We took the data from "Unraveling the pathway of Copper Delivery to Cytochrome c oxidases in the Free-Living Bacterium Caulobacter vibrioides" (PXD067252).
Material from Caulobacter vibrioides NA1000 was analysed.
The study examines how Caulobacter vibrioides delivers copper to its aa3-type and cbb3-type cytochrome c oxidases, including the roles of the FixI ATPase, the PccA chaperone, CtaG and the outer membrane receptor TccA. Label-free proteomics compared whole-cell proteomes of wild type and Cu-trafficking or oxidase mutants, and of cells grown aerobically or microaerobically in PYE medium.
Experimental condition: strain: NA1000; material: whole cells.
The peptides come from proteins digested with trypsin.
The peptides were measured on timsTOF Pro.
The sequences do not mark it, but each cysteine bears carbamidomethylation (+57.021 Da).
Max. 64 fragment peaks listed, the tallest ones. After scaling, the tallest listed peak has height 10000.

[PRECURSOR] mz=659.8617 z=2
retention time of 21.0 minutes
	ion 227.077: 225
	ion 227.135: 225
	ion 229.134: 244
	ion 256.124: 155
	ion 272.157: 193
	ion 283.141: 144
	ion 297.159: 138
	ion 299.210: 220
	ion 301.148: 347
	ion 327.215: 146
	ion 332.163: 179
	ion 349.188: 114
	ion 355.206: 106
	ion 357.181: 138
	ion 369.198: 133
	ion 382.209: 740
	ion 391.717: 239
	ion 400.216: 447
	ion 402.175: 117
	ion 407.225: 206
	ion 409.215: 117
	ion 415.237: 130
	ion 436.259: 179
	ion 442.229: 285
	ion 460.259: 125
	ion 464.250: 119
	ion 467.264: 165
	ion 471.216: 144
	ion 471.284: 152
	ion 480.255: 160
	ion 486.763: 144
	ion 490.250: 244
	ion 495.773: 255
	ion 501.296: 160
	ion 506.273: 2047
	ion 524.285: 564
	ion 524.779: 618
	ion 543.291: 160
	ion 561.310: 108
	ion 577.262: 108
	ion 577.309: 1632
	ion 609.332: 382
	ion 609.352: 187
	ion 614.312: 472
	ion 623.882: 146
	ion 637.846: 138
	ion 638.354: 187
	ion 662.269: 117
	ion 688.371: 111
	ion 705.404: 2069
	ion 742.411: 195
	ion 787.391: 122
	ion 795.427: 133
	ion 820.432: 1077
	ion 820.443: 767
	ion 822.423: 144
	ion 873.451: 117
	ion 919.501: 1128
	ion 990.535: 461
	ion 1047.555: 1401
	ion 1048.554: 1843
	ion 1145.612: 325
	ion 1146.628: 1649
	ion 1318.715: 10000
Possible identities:
1) TAVGAVDKAPYAR (confidence 99%)
Mods: none
Chemical formula: C58H95N17O18
Monoisotopic mass: 1317.7041 Da
Precursor error: +3.6 ppm
Bond coverage: 10 of 12
Protein: 23S rRNA Gm2251 methyltransferase (CCNA_01297, A0A0H3C674)
Organism: Caulobacter vibrioides
Neutral mass: 1317.709 Da
Order taken from the database: Y11-R13
Peak assignments:
| m/z | ion |
|---|---|
| 409.215 | y3 |
| 506.273 | y4 |
| 577.309 | y5 |
| 705.404 | y6 |
| 820.432 | y7 |
| 919.501 | y8 |
| 460.259 | y8²⁺ |
| 990.535 | y9 |
| 495.773 | y9²⁺ |
| 1047.555 | y10 |
| 524.285 | y10²⁺ |
| 1146.628 | y11 |
| 609.332 | y12²⁺ |
| 272.157 | b3 |
| 400.216 | b5 |
| 614.312 | b7 |
| 742.411 | b8 |
| 407.225 | b9²⁺ |
| 688.371 | y6-NH3 |
| 486.763 | y9-H2O²⁺ |
| 382.209 | b5-H2O |
| 795.427 | b9-H2O |
| 1318.715 | parent |
| 332.163 | internal-APY |